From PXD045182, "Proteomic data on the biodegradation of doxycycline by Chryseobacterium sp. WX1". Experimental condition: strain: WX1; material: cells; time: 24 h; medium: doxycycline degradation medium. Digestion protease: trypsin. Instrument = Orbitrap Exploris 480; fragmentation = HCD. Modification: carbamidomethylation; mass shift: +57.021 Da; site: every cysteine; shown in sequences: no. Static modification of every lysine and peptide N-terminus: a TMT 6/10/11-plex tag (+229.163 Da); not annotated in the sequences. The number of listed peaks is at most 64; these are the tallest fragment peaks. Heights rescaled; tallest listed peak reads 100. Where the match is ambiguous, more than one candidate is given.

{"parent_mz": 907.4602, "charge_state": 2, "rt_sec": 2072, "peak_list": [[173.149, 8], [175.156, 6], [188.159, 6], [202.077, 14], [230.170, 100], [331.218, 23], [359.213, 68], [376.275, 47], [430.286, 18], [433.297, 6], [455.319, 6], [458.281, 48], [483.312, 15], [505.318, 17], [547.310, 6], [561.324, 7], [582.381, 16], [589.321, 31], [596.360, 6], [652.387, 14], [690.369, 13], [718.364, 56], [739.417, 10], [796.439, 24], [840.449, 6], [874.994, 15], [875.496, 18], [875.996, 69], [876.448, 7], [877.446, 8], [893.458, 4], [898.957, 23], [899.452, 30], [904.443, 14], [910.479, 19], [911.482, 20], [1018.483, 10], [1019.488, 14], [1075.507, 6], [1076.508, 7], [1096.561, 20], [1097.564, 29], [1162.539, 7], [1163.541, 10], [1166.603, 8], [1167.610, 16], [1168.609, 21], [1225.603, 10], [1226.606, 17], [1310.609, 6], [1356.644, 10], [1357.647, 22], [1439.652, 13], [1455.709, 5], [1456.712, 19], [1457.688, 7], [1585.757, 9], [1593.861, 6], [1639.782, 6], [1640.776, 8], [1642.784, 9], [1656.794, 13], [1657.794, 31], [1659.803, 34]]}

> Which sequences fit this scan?
EVMEWNGSFEK
Estimated confidence: confident, 99%

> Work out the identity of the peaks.
whole tag = 230.170; a1 = 331.218; b1 = 359.213; y1 = 376.275; a2 = 430.286; b2 = 458.281; y2 = 505.318; a3 = 561.324; b3 = 589.321; y3 = 652.387; a4 = 690.369; b4 = 718.364; y4 = 739.417; y5 = 796.439; a5 = 876.448; y6-NH3 = 893.458; prec-NH3++ = 898.957; prec-NH3++ isotope = 899.452; b5 = 904.443; y6 = 910.479; y6 isotope = 911.482; b6 = 1018.483; b7 = 1075.507; b7 isotope = 1076.508; y7 = 1096.561; b8 = 1162.539; y8 = 1225.603; y9 = 1356.644; y10 = 1455.709

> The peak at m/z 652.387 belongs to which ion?
At m/z 652.387: y3, corresponding to the last 3 residues (FEK), charge 1+.

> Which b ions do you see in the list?
b1, b2, b3, b4, b5, b6, b7 and b8.